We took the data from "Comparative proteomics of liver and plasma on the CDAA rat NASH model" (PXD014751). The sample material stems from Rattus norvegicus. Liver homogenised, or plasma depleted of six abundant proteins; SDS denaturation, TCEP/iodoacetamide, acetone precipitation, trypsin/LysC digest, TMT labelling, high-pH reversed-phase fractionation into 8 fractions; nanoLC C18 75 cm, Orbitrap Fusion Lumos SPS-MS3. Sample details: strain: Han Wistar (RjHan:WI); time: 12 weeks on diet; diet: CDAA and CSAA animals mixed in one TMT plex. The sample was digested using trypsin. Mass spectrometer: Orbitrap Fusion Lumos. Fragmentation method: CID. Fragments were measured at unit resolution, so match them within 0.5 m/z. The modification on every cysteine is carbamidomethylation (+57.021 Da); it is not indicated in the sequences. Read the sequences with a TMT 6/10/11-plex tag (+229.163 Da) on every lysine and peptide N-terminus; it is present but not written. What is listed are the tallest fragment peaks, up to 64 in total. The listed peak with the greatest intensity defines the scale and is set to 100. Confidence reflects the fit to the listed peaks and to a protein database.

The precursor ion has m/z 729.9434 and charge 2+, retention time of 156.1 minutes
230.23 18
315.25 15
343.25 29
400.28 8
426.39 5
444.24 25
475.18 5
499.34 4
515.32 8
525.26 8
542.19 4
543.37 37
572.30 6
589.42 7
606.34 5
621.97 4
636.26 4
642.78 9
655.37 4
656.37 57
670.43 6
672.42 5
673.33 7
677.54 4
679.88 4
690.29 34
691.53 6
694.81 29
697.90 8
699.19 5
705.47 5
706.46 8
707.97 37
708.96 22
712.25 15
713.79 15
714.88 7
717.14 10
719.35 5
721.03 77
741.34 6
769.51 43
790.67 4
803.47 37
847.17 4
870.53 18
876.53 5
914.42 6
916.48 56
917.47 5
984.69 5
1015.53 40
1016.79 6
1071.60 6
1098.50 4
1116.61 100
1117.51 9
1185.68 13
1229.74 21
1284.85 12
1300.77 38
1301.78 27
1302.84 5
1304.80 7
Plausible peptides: {"LTVLITNSNVR": 0.99}
Calculated monoisotopic mass: 1457.8769 Da; Mass error: -3.2 ppm; Cleavages seen: 10 of 10; Species: Rattus norvegicus; Residues whose order the peaks leave open: none
Marked peaks: y4+ = 475.18 | y5+ = 589.42 | y6+ = 690.29 | y7+ = 803.47 | y8+ = 916.48 | y9+ = 1015.53 | y10+ = 1116.61 | b1+ = 343.25 | b2+ = 444.24 | b3+ = 543.37 | b4+ = 656.37 | b5+ = 769.51 | b6+ = 870.53 | b7+ = 984.69 | b8+ = 1071.60 | b9+ = 1185.68 | b10+ = 1284.85 | y5-NH3+ = 572.30 | y6-H2O+ = 672.42 | y6-NH3+ = 673.33 | b2-H2O+ = 426.39 | b3-H2O+ = 525.26 | a1+ = 315.25 | a3+ = 515.32 | precursor-H2O++ = 721.03 | y8+ M+1 = 917.47 | y10+ M+1 = 1117.51